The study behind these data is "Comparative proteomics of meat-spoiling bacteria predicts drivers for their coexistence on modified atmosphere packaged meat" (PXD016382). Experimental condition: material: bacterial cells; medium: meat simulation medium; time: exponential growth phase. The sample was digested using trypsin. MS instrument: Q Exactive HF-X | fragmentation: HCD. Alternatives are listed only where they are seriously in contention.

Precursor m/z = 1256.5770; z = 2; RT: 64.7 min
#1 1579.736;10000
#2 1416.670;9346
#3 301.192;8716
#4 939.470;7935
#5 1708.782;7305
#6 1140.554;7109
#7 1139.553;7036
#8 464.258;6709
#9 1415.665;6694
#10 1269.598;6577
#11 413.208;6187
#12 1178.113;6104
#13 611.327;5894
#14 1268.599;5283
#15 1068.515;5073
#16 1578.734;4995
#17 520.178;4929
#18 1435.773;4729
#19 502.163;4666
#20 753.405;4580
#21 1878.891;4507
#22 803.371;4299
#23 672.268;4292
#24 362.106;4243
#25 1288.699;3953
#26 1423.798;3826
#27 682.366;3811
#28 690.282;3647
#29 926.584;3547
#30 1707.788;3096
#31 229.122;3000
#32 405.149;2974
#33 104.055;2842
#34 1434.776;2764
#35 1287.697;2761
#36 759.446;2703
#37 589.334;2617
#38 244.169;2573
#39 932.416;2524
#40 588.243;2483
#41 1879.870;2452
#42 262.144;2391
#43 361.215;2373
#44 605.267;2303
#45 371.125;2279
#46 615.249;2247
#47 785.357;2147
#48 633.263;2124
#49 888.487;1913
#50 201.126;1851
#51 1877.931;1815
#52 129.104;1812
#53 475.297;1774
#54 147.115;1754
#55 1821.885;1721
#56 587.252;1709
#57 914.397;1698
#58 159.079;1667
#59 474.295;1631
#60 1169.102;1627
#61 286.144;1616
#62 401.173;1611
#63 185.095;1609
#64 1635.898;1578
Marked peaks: y1 at 147.115 | y2 at 244.169 | y3 at 301.192 | y4 at 464.258 | y5 at 611.327 | y6 at 682.366 | y7 at 753.405 | y9 at 939.470 | y10 at 1068.515 | y11 at 1139.553 | y12 at 1268.599 | y1-H2O at 129.104 | Imm-M at 104.055 | y11 isotope at 1140.554 | y12 isotope at 1269.598
Best candidate: AM(ox)DDLKLDYYEAEGEAAFYGPK, 0.90
PTMs: oxidation on M2
Elemental formula: C113H162N24O39S
Monoisotopic mass: 2511.1152 Da
Explained intensity: 32%
Cleavages seen: 11 of 21
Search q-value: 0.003
Neutral mass: 2511.139 Da
Order not fixed by the main ion series: A1-Y10, G14-E15
Probable co-eluting peptide: GVPSLDGSYTVFGQTIEGLDIVDK (2+, m/z 1255.65): y2 at 262.144 | y3 at 361.215 | y4 at 474.295 | y12 at 1287.697 | y13 at 1434.776